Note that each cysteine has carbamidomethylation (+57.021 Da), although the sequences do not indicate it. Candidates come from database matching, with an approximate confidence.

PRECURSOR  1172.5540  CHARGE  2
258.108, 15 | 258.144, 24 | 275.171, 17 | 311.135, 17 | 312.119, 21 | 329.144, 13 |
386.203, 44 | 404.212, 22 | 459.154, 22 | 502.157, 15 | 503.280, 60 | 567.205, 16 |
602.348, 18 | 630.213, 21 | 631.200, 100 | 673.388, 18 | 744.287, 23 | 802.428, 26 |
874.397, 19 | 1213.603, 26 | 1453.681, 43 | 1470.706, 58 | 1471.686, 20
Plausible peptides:
  QEAM[+15.9949]GDLIQETFYEAVVEQK (secure, 99%)
Elemental formula: C102H158N24O37S | Theoretical neutral mass: 2343.0940 Da | Source protein: Trigger factor (tig, Q9I2U2) | Protein positions: 64-83 | Stretches of unproven order: Q1-E2, M4-I8, Q9-E10, T11-Y13, Q19-K20
Peaks accounted for: 258.108 (b2); 258.144 (y2-NH3); 275.171 (y2); 311.135 (b3-H2O); 312.119 (b3-NH3); 329.144 (b3); 386.203 (y3-H2O); 404.212 (y3); 459.154 (b4-NH3); 503.280 (y4); 602.348 (y5); 630.213 (b6-H2O); 631.200 (b6-NH3); 673.388 (y6); 744.287 (b7-NH3); 802.428 (y7); 874.397 (b8); 1213.603 (y10); 1453.681 (y12-NH3); 1470.706 (y12)

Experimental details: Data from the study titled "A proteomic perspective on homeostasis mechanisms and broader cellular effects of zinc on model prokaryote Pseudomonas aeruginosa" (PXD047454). Derived from Pseudomonas aeruginosa PAO1. Sample details: material: cells; medium: M9 minimal medium; time: 16 h (mid-log phase). The digestion used trypsin. Measured on Q Exactive.